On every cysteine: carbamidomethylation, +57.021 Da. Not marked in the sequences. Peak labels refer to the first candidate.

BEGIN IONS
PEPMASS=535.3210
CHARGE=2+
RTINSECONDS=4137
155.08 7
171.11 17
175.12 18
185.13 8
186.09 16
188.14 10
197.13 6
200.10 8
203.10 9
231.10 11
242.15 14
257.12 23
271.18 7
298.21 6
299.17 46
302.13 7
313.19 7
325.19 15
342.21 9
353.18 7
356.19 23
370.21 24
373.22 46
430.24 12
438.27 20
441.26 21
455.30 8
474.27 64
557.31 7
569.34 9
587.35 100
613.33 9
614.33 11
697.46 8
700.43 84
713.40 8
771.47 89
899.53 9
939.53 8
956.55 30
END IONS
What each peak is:
171.11 → b2
175.12 → y1
185.13 → int AL
186.09 → int GQ
200.10 → int QA
257.12 → int GQA
271.18 → a3
298.21 → int ALL
299.17 → b3
313.19 → int QAL
342.21 → a4
353.18 → b4-NH3
356.19 → y3-NH3
370.21 → b4
373.22 → y3
441.26 → y8-H2O²⁺
474.27 → y4
569.34 → y5-H2O
587.35 → y5
700.43 → y6
771.47 → y7
899.53 → y8
939.53 → y9-NH3
956.55 → y9
Peptide matches:
1. LGQALLTPTR - near certain, 99%
Mods: none
Chemical formula: C47H84N14O14
Monoisotopic mass: 1068.6291 Da
Precursor mass error: -1.6 ppm
Share of listed intensity explained: 81%
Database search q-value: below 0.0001
Protein's organism: Ruegeria pomeroyi
Precursor neutral mass: 1068.627 Da
Order taken from the database: P8-T9

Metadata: Species listed for the study: Alteromonas macleodii and Ruegeria pomeroyi DSS-3. Cleaved with trypsin. The peptides were measured on Orbitrap Fusion.